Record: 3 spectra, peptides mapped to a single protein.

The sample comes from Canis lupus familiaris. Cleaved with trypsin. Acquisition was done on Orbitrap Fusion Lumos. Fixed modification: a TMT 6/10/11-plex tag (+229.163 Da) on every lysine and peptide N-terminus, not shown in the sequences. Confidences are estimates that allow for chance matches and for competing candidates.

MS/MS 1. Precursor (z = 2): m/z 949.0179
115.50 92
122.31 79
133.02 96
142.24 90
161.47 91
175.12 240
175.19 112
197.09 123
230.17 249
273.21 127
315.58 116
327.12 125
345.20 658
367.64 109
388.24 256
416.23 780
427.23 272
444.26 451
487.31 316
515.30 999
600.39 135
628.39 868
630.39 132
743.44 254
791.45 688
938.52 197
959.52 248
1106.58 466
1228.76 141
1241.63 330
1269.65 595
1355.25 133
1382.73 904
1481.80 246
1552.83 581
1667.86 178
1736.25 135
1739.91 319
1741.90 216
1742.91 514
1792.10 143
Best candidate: DAVLYFSESLVPTAR, probability 99%
Ions assigned: 175.12 (y1) | 230.17 (intact tag) | 345.20 (b1) | 388.24 (a2) | 416.23 (b2) | 427.23 (y4-17) | 444.26 (y4) | 487.31 (a3) | 515.30 (b3) | 600.39 (a4) | 628.39 (b4) | 743.44 (y7) | 791.45 (b5) | 938.52 (b6) | 959.52 (y9) | 1106.58 (y10) | 1241.63 (b9) | 1269.65 (y11) | 1382.73 (y12) | 1481.80 (y13) | 1552.83 (y14)

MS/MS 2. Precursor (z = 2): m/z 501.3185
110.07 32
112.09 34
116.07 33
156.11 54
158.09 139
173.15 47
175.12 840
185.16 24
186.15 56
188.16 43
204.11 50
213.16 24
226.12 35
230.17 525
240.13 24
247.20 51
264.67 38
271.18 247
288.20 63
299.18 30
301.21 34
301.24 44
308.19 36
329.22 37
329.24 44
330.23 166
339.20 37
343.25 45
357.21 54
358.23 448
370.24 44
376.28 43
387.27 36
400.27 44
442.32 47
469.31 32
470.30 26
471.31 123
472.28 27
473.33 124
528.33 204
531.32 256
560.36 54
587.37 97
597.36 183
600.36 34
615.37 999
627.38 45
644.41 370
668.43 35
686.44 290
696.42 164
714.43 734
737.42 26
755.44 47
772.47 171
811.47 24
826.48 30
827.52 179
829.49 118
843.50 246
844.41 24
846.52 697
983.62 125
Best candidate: QIGSVIR, probability 98%
Ions assigned: 112.09 (Imm-R-17) | 158.09 (y1-17) | 175.12 (y1) | 185.16 (int. VI-28) | 213.16 (int. VI) | 230.17 (intact tag) | 271.18 (y2-17) | 288.20 (y2) | 330.23 (a1) | 357.21 (int. IGSV) | 358.23 (b1) | 370.24 (y3-17) | 387.27 (y3) | 471.31 (b2) | 528.33 (b3) | 531.32 (y5) | 587.37 (a4) | 597.36 (b4-18) | 615.37 (b4) | 627.38 (y6-17) | 644.41 (y6) | 686.44 (a5) | 696.42 (b5-18) | 714.43 (b5) | 827.52 (b6)

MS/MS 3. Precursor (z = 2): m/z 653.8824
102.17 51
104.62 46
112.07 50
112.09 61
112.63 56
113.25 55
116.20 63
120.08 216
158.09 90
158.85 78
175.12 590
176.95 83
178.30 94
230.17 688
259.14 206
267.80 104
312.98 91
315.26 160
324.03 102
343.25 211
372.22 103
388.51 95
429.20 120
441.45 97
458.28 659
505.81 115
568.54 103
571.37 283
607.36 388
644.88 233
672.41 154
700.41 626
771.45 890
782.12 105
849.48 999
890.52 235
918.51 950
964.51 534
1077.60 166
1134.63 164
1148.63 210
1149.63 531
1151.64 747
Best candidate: IDLEAFITR, probability 99%
Ions assigned: 112.09 (Imm-R-17) | 120.08 (Imm-F) | 158.09 (y1-17) | 175.12 (y1) | 230.17 (intact tag) | 259.14 (y2-17) | 315.26 (a1) | 343.25 (b1) | 372.22 (y3-17) | 429.20 (int. DLEA) | 458.28 (b2) | 571.37 (b3) | 607.36 (y5) | 644.88 (precursor-18^2+) | 672.41 (a4) | 700.41 (b4) | 771.45 (b5) | 849.48 (y7) | 890.52 (a6) | 918.51 (b6) | 964.51 (y8)

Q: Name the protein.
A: Stalled ribosome sensor GCN1 (GCN1, A0A8C0PIM7).